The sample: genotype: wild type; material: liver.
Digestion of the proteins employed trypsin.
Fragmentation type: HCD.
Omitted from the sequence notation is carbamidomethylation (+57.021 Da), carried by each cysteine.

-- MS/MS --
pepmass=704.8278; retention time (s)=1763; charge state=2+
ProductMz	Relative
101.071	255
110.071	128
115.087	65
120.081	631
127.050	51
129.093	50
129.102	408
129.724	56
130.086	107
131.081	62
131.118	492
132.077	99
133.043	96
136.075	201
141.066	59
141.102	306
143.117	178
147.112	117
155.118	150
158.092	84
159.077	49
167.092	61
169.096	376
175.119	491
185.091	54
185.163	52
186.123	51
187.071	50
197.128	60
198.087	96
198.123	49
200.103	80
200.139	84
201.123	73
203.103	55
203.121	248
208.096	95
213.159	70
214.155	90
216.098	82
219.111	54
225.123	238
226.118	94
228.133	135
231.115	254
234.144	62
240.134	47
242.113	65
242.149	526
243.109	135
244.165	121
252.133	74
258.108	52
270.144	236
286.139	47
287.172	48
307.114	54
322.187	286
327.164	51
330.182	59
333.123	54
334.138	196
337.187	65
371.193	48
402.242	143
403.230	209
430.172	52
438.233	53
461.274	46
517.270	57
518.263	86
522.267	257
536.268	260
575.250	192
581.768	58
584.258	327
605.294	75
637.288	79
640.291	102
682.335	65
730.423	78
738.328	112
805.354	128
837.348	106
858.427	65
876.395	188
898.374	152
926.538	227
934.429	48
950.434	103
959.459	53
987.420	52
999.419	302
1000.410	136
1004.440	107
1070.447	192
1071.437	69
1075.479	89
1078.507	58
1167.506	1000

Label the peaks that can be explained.
175.119 is y_1 +R | 322.187 is y_2 +F | 522.267 is y_4 +AE | 637.288 is y_5 +D | 898.374 is y_7 +CT | 999.419 is y_8 +T | 1070.447 is y_9 +A | 1167.506 is y_10 +P | 584.258 is y_10 2+ | 242.149 is b_2 +IQ | 158.092 is y_1-NH3 | 575.250 is y_10-H2O 2+ | 225.123 is b_2-NH3 | 214.155 is a_2 | 252.133 is internal PAT-H2O | 270.144 is internal PAT | 333.123 is internal ATC | 430.172 is internal PATC | 101.071 is Imm-Q | 120.081 is Imm-F | 133.043 is Imm-C(cam)

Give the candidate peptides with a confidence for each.
IQPATCTDAEFR 0.99

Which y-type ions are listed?
y1, y2, y4, y5, y7, y8, y9 and y10.